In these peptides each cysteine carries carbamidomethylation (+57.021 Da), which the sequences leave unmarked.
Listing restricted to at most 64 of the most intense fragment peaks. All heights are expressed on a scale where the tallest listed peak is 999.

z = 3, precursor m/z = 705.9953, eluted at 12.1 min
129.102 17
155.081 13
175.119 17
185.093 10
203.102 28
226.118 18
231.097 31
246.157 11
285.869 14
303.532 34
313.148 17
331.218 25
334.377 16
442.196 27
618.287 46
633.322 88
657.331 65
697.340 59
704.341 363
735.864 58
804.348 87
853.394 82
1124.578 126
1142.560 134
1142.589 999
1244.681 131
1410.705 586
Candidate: GPASAAAADM(+15.99)DPPSTVASGDRR (90%)
Modified residues: oxidation on M10
Calculated monoisotopic mass: 2114.9651 Da
Intensity explained: 39%
Bonds covered: 6 of 21
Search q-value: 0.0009
Protein match: ribonuclease Z (CHLRE_01g039900v5, A0A2K3E7B1)
Species: Chlamydomonas reinhardtii
Precursor neutral mass: 2114.964 Da
Matched peaks: 155.081: b2, 175.119: y1, 226.118: b3, 313.148: b4, 331.218: y2, 1124.578: y11-H2O, 1142.589: y11

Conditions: Taxon: Chlamydomonas reinhardtii. The sample: material: cells, membrane-enriched pellet; treatment: control (UV-B blocked); time: 16 h; medium: High Salt Medium. Digestion of the proteins employed trypsin. Tandem mass spectra were obtained on Q Exactive HF.